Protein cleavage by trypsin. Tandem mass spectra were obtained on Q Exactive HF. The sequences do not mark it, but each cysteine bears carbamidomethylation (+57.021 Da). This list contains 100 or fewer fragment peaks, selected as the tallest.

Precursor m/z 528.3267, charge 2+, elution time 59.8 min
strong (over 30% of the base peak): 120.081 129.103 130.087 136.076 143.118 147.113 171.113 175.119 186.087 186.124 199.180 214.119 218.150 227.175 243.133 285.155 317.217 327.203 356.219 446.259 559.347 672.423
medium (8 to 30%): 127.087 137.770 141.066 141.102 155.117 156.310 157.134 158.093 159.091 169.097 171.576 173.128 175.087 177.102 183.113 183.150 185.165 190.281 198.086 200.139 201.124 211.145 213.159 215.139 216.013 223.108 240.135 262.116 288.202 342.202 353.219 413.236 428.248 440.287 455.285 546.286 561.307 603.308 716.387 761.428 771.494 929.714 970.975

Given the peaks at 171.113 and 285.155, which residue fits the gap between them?
Delta = 114.042; match: asparagine (N) (residue mass 114.043).

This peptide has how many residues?
Its length is 10 residues.

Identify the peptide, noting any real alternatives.
#1 VANVIIEVAK [secure, 99%]

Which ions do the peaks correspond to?
147.113 y1, 218.150 y2, 317.217 y3, 446.259 y4, 559.347 y5, 672.423 y6, 771.494 y7, 171.113 b2, 285.155 b3, 129.103 y1-H2O, 130.087 y1-NH3, 200.139 y2-H2O, 201.124 y2-NH3, 428.248 y4-H2O, 143.118 a2, 327.203 int(NVI), 342.202 int(IEV), 356.219 int(IIE), 413.236 int(IEVA), 440.287 int(NVII), 455.285 int(VIIE)

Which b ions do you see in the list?
b2 and b3.

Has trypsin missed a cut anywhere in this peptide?
Zero missed sites.